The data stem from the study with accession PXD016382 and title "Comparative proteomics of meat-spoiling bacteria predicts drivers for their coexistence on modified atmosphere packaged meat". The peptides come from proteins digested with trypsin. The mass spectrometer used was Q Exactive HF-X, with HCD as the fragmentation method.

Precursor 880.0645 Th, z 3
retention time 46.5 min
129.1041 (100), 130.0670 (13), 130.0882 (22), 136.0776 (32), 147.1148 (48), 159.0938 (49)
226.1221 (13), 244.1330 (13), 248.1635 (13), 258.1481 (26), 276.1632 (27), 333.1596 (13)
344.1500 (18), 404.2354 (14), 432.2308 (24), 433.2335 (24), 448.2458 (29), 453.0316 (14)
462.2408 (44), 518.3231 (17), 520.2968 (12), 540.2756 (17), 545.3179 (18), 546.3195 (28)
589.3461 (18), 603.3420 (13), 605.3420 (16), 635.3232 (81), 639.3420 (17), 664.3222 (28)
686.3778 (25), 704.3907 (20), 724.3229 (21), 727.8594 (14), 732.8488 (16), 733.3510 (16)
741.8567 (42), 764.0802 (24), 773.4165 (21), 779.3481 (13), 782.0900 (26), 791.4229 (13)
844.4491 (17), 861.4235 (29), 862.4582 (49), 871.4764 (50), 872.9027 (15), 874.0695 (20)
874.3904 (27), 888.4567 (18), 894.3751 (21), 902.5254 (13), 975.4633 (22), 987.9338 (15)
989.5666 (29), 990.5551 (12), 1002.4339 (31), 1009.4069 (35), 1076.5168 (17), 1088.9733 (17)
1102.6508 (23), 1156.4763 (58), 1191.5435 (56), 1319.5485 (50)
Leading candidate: LSYRDPENTDKYFDDDAMWEK
Confidence: high, 99%
PTMs: none
Formula: C116H164N28O41S
Theoretical neutral mass: 2637.1329 Da
Precursor mass error: +14.7 ppm
Bond coverage: 14 of 20
Protein's organism: Carnobacterium maltaromaticum
Measured neutral mass: 2637.172 Da
Order not shown by the fragments: L1-R4, P6-E7, A17-M18, W19-E20
Fragment matches:
129.1041 (100) "y_1-H2O", 130.0670 (13) "unassigned", 130.0882 (22) "y_1-NH3", 136.0776 (32) "immonium Y", 147.1148 (48) "y_1", 159.0938 (49) "immonium W"
226.1221 (13) "unassigned", 244.1330 (13) "int DK", 248.1635 (13) "unassigned", 258.1481 (26) "y_2-H2O", 276.1632 (27) "unassigned", 333.1596 (13) "unassigned"
344.1500 (18) "unassigned", 404.2354 (14) "unassigned", 432.2308 (24) "unassigned", 433.2335 (24) "unassigned", 448.2458 (29) "unassigned", 453.0316 (14) "unassigned"
462.2408 (44) "y_3", 518.3231 (17) "unassigned", 520.2968 (12) "b_4", 540.2756 (17) "unassigned", 545.3179 (18) "unassigned", 546.3195 (28) "unassigned"
589.3461 (18) "unassigned", 603.3420 (13) "unassigned", 605.3420 (16) "unassigned", 635.3232 (81) "b_5", 639.3420 (17) "unassigned", 664.3222 (28) "y_5"
686.3778 (25) "unassigned", 704.3907 (20) "unassigned", 724.3229 (21) "y_11^2", 727.8594 (14) "unassigned", 732.8488 (16) "b_12-H2O^2", 733.3510 (16) "b_12-H2O^2 M+1"
741.8567 (42) "b_12^2", 764.0802 (24) "unassigned", 773.4165 (21) "unassigned", 779.3481 (13) "y_6", 782.0900 (26) "unassigned", 791.4229 (13) "unassigned"
844.4491 (17) "unassigned", 861.4235 (29) "b_7", 862.4582 (49) "unassigned", 871.4764 (50) "unassigned", 872.9027 (15) "b_14^2", 874.0695 (20) "unassigned"
874.3904 (27) "parent-NH3^3", 888.4567 (18) "unassigned", 894.3751 (21) "y_7", 902.5254 (13) "unassigned", 975.4633 (22) "b_8", 987.9338 (15) "b_16^2"
989.5666 (29) "unassigned", 990.5551 (12) "unassigned", 1002.4339 (31) "y_16^2", 1009.4069 (35) "y_8", 1076.5168 (17) "b_9", 1088.9733 (17) "b_18^2"
1102.6508 (23) "unassigned", 1156.4763 (58) "y_9", 1191.5435 (56) "b_10", 1319.5485 (50) "y_10"